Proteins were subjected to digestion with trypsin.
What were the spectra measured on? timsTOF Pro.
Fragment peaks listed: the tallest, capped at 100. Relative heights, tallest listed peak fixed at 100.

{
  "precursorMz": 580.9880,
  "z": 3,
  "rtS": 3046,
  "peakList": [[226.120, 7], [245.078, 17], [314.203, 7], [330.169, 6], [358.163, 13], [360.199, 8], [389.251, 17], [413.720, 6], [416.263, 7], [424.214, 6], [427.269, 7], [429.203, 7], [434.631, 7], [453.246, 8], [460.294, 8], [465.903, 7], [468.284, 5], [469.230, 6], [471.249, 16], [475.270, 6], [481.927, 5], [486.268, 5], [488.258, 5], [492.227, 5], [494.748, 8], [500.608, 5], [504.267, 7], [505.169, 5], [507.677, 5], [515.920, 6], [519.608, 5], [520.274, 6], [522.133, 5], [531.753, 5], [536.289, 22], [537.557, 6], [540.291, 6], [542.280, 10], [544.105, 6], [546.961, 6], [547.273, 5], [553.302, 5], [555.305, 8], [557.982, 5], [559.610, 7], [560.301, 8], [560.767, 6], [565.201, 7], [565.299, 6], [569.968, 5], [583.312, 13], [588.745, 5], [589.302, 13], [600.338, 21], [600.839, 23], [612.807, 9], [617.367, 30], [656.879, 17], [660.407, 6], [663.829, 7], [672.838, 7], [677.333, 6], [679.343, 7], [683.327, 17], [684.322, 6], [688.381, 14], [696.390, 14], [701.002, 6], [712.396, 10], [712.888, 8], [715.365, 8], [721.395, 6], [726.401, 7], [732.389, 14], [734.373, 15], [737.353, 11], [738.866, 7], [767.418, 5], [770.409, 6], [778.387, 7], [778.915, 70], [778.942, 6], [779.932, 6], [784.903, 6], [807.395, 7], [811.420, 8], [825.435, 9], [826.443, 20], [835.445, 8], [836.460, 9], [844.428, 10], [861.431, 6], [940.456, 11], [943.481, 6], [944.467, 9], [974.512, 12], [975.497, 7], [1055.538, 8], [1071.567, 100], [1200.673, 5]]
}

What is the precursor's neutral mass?
First m/z − 1.00728, then × 3: 1739.942 Da.

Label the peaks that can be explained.
389.25 y(3)+
617.37 y(5)+
732.39 y(6)+
861.43 y(7)+
974.51 y(8)+
1071.57 y(9)+
536.29 y(9)++
600.34 y(10)++
656.88 y(11)++
721.40 y(12)++
778.92 y(13)++
519.61 y(13)+++
835.45 y(14)++
429.20 b(4)+
542.28 b(5)+
767.42 b(7)+
486.27 y(4)-H2O+
715.37 y(6)-NH3+
712.40 y(12)-H2O++
712.89 y(12)-NH3++
770.41 y(13)-NH3++
826.44 y(14)-H2O++
358.16 internal LDE
468.28 internal EIKP
683.33 internal PLEDLN(deam)
600.84 y(10)++ 13C

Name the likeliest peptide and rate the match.
ALDEIKPLEDLN(deam)NKK
Certainty: very likely